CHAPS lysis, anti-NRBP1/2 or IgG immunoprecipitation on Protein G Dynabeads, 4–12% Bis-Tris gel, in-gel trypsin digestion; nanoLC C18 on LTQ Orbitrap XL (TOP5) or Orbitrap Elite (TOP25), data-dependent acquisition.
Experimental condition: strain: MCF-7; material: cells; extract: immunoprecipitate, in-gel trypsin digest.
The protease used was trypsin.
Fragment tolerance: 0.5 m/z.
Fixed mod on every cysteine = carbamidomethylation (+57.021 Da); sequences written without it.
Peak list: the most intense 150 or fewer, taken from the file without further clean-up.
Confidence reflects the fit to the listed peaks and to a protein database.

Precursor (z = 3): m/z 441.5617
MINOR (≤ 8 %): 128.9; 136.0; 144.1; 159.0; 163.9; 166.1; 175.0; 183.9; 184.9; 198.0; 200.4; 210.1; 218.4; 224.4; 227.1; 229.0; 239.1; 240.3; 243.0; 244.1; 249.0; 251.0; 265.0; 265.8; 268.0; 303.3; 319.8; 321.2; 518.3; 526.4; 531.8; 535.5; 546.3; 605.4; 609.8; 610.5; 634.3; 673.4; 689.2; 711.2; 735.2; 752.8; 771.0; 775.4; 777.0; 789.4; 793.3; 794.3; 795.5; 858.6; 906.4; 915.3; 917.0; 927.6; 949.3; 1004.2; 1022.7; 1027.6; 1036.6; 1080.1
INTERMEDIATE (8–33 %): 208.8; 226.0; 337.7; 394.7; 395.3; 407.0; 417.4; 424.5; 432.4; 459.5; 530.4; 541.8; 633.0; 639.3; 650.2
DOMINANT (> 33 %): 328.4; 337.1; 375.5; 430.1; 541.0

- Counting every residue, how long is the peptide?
  It has 10 residues.

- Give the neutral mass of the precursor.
  M = (m/z − 1.00728) × 3 = 1321.663 Da.

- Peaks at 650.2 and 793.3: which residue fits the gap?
  For a gap of 143.1, the match is glutamate (E) with methylation, with residue mass 143.1.

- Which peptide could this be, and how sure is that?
  * NKYEDE(me)INKR, good, 90%

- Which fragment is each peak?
  175.0	y1
303.3	y2
417.4	y3
530.4	y4
265.8	y4++
673.4	y5
337.1	y5++
394.7	y6++
459.5	y7++
541.0	y8++
243.0	b2
650.2	b5
793.3	b6
906.4	b7
328.4	y5-H2O++
531.8	y8-H2O++
226.0	b2-NH3
518.3	b4-NH3
794.3	b6 M+1

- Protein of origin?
  Keratin, type II cytoskeletal 5 (KRT5, P13647), residues 256 to 265; it is shared, with other genes numbering 5.

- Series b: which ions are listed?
  b2, b5, b6 and b7.

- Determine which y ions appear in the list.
  y1, y2, y3, y4, y5, y6, y7 and y8.